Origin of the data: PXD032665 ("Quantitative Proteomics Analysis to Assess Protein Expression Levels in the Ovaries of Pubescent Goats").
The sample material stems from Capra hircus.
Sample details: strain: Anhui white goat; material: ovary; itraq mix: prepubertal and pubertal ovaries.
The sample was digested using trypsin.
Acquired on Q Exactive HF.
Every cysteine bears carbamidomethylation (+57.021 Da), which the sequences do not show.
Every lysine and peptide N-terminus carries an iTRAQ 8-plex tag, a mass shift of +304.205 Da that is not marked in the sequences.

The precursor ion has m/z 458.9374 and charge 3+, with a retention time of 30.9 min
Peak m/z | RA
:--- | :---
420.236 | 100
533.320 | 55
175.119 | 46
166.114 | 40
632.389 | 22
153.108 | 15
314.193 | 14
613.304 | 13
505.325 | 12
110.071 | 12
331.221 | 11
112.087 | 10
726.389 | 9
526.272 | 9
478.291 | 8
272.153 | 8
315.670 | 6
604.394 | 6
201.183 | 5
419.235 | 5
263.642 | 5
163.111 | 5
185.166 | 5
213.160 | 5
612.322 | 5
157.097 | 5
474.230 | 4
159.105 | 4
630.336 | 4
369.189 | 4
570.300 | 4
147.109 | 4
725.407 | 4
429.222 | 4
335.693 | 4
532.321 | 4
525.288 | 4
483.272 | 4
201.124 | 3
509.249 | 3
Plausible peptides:
#1 DLVLSPDRR (0.99)
Mods: only the fixed ones; Calculated monoisotopic mass: 1373.7934 Da; Mass error: -2.2 ppm; Explained intensity: 84%; Cleavages seen: 7 of 8; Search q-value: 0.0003; Organism: Capra hircus; Order taken from the database: P6-D7
Annotation:
112.087: imm. R-NH3
166.114: y2++
175.119: y1
185.166: internal LV-CO
201.124: internal LS
213.160: internal LV
263.642: y4-NH3++
272.153: y4++
314.193: y2-NH3
315.670: y5++
331.221: y2
369.189: internal PDR
420.236: b1
429.222: y3-NH3
478.291: y8++
505.325: a2
525.288: y4-H2O
526.272: y4-NH3
533.320: b2
604.394: a3
612.322: y5-H2O
613.304: y5-NH3
630.336: y5
632.389: b3
725.407: y6-H2O
726.389: y6-NH3